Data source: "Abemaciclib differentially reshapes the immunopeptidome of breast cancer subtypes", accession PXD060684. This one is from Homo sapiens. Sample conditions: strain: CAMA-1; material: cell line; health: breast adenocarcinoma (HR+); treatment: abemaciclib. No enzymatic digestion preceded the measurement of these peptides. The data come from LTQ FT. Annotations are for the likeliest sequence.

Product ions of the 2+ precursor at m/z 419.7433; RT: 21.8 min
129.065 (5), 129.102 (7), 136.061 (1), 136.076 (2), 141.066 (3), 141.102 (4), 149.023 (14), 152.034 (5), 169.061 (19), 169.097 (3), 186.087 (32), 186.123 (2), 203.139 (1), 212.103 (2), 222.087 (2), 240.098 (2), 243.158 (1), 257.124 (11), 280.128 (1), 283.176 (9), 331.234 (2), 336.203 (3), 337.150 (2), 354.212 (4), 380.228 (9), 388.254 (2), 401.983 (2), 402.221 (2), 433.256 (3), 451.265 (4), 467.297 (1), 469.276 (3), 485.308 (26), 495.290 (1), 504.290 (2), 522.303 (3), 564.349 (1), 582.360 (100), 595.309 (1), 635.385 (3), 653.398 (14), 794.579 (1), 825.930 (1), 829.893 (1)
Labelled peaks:
mz,ion
582.360,y(6)
186.087,b(2)
485.308,y(5)
169.061,b(2)-NH3
653.398,y(7)
257.124,b(3)
380.228,int PPGK
283.176,int PGK
354.212,int PGKA
451.265,int PPGKA
141.102,int AP-CO
169.097,int AP
186.123,int GK
240.098,b(3)-NH3
331.234,y(3)
337.150,b(4)-NH3
388.254,y(4)
203.139,y(2)
243.158,y(5)++
Suggested sequence: GQAPPGKAL (prob. 99%)
Calculated monoisotopic mass: 837.4709 Da; Share of listed intensity explained: 78%; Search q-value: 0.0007; Observed mass: 837.472 Da; Order taken from the database: G1-Q2, A8-L9